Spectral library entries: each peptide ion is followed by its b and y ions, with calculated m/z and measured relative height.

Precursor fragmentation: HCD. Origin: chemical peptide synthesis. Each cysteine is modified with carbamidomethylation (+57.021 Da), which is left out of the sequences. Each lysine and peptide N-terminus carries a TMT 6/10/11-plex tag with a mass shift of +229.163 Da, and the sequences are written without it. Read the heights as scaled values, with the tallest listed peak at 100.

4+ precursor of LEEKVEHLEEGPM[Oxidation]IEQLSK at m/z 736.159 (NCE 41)
232.158 1% [y2++], 343.254 10% [b1], 376.276 53% [y1], 441.927 38% [b7+++]
463.308 91% [y2], 472.297 7% [b2], 479.622 13% [b8+++], 479.802 11% [b4++]
522.636 23% [b9+++], 529.337 17% [b5++], 565.650 13% [b10+++], 576.392 43% [y3]
584.658 42% [b11+++], 593.858 87% [b6++], 601.339 7% [b3], 617.008 29% [b12+++]
624.347 1% [y9++], 662.387 100% [b7++], 666.020 6% [b13+++], 704.450 29% [y4]
718.929 28% [b8++], 783.451 35% [b9++], 789.415 3% [b16+++], 833.493 19% [y5]
847.972 21% [b10++], 876.483 40% [b11++], 925.009 6% [b12++], 946.577 6% [y6]
998.527 3% [b13++], 1057.666 4% [b5], 1186.708 6% [b6], 1323.767 3% [b7]

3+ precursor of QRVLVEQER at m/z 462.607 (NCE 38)
175.119 100% [y1], 257.669 43% [b2++], 304.162 5% [y2], 307.203 6% [b3++]
358.229 19% [b1], 363.745 24% [b4++], 413.279 26% [b5++], 432.220 36% [y3]
477.800 64% [b6++], 514.796 5% [y8++], 541.830 52% [b7++], 561.263 62% [y4]
606.351 38% [b8++], 660.331 60% [y5], 773.415 33% [y6], 872.484 22% [y7]
954.593 8% [b6]

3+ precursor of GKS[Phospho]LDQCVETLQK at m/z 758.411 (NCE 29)
287.192 4% [b1], 322.728 8% [b2++], 376.276 100% [y1], 406.228 17% [b3++]
504.334 73% [y2], 520.283 83% [b5++], 584.312 22% [b6++], 617.418 43% [y3]
713.862 19% [b8++], 718.466 63% [y4], 778.383 28% [b9++], 847.509 61% [y5]
885.449 7% [b11++], 946.577 17% [y6], 949.478 7% [b12++], 1106.608 15% [y7]
1234.666 33% [y8]

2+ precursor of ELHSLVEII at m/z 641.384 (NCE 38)
132.102 4% [y1], 245.186 6% [y2], 348.698 100% [b4++], 359.213 5% [b1]
405.240 51% [b5++], 405.740 15% [y7++], 454.774 31% [b6++], 472.297 10% [b2]
473.297 1% [y4], 519.295 32% [b7++], 609.356 12% [b3], 696.388 15% [b4]
809.472 8% [b5], 810.472 3% [y7], 908.540 4% [b6], 1037.583 5% [b7]

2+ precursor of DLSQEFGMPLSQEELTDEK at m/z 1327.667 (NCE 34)
345.197 48% [b1], 376.276 52% [y1], 458.281 32% [b2], 505.318 100% [y2]
545.313 28% [b3], 620.345 28% [y3], 673.372 36% [b4], 721.393 28% [y4]
802.414 64% [b5], 834.477 20% [y5], 949.483 40% [b6], 963.520 24% [y6]
1006.504 64% [b7], 1092.562 8% [y7], 1137.545 72% [b8], 1220.621 8% [y8]
1307.653 16% [y9], 1347.682 8% [b10], 1517.790 36% [y11], 1705.852 8% [y13]

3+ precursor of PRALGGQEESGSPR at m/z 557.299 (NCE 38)
175.119 30% [y1], 242.166 15% [b2++], 252.132 3% [y5++], 272.172 28% [y2]
277.684 6% [b3++], 334.226 5% [b4++], 359.204 8% [y3], 362.737 8% [b5++]
391.248 17% [b6++], 416.225 28% [y4], 455.277 37% [b7++], 503.257 100% [y5]
519.798 67% [b8++], 584.320 76% [b9++], 627.836 26% [b10++], 632.300 63% [y6]
656.346 53% [b11++], 699.862 51% [b12++], 724.467 4% [b5], 748.389 24% [b13++]
761.342 45% [y7], 781.488 8% [b6], 889.401 5% [y8], 909.547 9% [b7]
946.422 6% [y9], 1003.444 10% [y10], 1038.589 6% [b8], 1116.528 3% [y11]

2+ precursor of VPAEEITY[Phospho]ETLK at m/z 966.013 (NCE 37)
329.239 100% [b1], 376.276 49% [y1], 426.291 2% [b2], 489.360 19% [y2]
497.328 6% [b3], 590.407 20% [y3], 626.371 9% [b4], 719.450 11% [y4]
755.414 17% [b5], 801.897 2% [y11++], 868.498 7% [b6], 962.480 9% [y5]
969.545 3% [b7], 1063.527 16% [y6], 1176.611 7% [y7], 1341.618 3% [b9]
1602.786 20% [y11]

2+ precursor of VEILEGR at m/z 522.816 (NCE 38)
175.119 32% [y1], 232.140 100% [y2], 329.239 17% [b1], 361.183 5% [y3]
458.281 44% [b2], 474.267 6% [y4], 571.365 47% [b3], 587.351 19% [y5]
684.449 47% [b4], 716.394 24% [y6], 813.492 38% [b5]

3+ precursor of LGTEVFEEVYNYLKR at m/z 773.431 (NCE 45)
175.119 39% [y1], 343.254 27% [b1], 400.276 17% [b2], 404.766 2% [y4++]
461.787 2% [y5++], 501.323 22% [b3], 532.377 6% [y2], 543.319 3% [y6++]
592.853 3% [y7++], 630.366 100% [b4], 645.461 5% [y3], 657.374 2% [y8++]
729.434 66% [b5], 795.430 1% [y10++], 808.524 7% [y4], 844.964 1% [y11++]
876.503 24% [b6], 922.567 9% [y5], 988.520 1% [y14++], 1005.545 23% [b7]
1072.588 1% [b14++], 1085.630 13% [y6], 1134.588 20% [b8], 1184.699 6% [y7]
1233.656 4% [b9], 1313.741 6% [y8], 1442.784 5% [y9], 1589.853 7% [y10]
1688.921 2% [y11]

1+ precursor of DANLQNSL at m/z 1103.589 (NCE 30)
345.197 43% [b1], 416.234 33% [b2], 461.235 3% [y4], 530.277 95% [b3]
574.320 1% [y5], 643.361 99% [b4], 759.400 1% [y7], 771.420 100% [b5]
885.463 59% [b6], 972.495 43% [b7]